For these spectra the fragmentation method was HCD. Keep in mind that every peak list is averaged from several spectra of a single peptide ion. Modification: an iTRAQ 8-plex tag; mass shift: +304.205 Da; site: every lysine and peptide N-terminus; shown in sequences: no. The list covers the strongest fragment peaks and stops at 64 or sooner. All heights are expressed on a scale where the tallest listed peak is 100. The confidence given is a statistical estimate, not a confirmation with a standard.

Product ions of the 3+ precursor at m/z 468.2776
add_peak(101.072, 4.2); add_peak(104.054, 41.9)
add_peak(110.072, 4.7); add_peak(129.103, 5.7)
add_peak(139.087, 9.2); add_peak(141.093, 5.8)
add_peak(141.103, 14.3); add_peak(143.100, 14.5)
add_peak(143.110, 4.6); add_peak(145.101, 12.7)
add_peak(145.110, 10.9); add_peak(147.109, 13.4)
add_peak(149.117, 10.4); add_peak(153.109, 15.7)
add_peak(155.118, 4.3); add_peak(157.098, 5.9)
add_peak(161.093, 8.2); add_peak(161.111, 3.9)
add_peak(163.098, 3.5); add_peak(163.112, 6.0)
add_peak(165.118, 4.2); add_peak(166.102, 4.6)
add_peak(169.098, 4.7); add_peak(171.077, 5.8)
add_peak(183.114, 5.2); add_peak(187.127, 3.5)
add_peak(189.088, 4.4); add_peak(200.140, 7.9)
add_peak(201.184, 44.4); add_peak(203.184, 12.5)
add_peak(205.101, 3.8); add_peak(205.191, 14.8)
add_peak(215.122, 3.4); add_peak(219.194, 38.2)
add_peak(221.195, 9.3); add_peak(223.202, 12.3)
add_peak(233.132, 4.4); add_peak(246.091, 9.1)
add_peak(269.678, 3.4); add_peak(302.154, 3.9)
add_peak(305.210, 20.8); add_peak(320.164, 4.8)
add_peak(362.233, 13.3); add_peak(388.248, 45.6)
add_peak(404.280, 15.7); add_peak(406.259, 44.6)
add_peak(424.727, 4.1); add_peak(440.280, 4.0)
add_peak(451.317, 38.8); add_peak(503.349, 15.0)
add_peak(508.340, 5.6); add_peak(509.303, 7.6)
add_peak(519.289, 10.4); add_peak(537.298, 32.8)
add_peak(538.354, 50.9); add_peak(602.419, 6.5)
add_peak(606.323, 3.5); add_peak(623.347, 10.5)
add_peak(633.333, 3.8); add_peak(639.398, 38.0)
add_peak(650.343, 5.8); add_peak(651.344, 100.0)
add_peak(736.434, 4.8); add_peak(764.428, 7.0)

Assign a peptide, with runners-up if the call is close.
TMNITSK
Conf.: high

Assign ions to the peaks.
mz,ion
104.054,imm(M)
161.093,TS-CO internal
171.077,TS-H2O internal
189.088,TS internal
246.091,MN internal
269.678,y_2(2+)
305.210,intact tag
406.259,b_1
451.317,y_1
509.303,a_2
519.289,b_2-H2O
537.298,b_2
538.354,y_2
623.347,a_3
633.333,b_3-H2O
639.398,y_3
651.344,b_3
736.434,a_4
764.428,b_4